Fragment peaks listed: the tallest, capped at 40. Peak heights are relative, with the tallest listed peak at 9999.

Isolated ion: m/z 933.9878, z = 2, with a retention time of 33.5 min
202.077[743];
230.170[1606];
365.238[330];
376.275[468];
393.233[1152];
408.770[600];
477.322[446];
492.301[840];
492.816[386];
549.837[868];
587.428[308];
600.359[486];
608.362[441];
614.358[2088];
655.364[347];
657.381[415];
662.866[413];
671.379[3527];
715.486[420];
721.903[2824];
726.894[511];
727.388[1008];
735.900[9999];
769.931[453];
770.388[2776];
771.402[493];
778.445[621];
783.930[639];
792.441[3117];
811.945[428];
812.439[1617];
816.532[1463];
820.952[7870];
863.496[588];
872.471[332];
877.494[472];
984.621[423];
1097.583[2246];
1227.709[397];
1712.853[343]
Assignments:
m/z 376.275: y1 +K(+229.16)
m/z 477.322: y2 +T
m/z 608.362: y3 +M
m/z 872.471: y5 +TY
m/z 1097.583: y7 +PQ
m/z 393.233: b1 +(+229.16)-Y
m/z 492.301: b2 +V
m/z 655.364: b3 +Y
m/z 770.388: b4 +D
m/z 365.238: a1
m/z 230.170: whole tag
Proposed peptides:
1. (+229.16)-YVYDPQTYMTK(+229.16): very high, 99%
Modifications: a TMT 6/10/11-plex tag on the N-terminus and a TMT 6/10/11-plex tag on K11
Elemental formula: C81[13C]8H133N15[15N]2O24S
Error: -1.5 ppm
Explained intensity: 20%
Backbone bonds with an ion: 8 of 10

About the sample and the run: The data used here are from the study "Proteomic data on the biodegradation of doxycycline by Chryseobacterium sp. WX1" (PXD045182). Sample origin: Chryseobacterium sp. P567. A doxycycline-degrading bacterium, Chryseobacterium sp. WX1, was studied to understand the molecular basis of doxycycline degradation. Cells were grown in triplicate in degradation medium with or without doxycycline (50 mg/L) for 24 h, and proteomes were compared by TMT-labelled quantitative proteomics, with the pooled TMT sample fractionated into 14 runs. Conditions of this sample: strain: WX1; material: cells; time: 24 h; medium: doxycycline degradation medium. Enzymatic digestion was performed using trypsin. The instrument in this experiment was Orbitrap Exploris 480; ions were fragmented by HCD.